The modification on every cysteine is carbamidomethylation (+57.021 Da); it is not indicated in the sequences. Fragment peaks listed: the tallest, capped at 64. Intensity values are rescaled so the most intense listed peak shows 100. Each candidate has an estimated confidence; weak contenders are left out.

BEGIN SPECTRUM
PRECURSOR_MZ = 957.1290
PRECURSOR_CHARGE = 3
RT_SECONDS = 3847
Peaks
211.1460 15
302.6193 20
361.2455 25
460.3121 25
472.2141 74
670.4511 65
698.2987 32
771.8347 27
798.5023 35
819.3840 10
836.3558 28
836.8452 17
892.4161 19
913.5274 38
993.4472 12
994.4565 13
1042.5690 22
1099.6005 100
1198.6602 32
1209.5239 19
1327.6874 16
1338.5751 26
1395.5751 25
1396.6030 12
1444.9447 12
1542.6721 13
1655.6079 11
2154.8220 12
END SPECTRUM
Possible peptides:
#1 DAERPPPETSEEGFEVGEDGAPIVTLK (almost certain, 99%)
Modified residues: none; Intensity explained: 86%; Bonds covered: 15 of 26; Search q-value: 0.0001; Protein match: Aspartate--tRNA ligase, cytoplasmic (ASPBRDRAFT_123323, A0A1L9ULU7)
Matched peaks: y3 = 361.2455, y4 = 460.3121, b4 = 472.2141, y6 = 670.4511, b13 2+ = 698.2987, b14 2+ = 771.8347, y8 = 798.5023, b15 2+ = 836.3558, b8 = 892.4161, y9 = 913.5274, b9 = 993.4472, b9 13C = 994.4565, y10 = 1042.5690, y11 = 1099.6005, y12 = 1198.6602, b11 = 1209.5239, y13 = 1327.6874, b12 = 1338.5751, b13 = 1395.5751, b14 = 1542.6721

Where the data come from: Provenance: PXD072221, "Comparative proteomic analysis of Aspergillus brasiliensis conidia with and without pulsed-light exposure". Taxonomy: Aspergillus brasiliensis CBS 101740. Cleavage enzyme: trypsin. Instrument used: Q Exactive HF.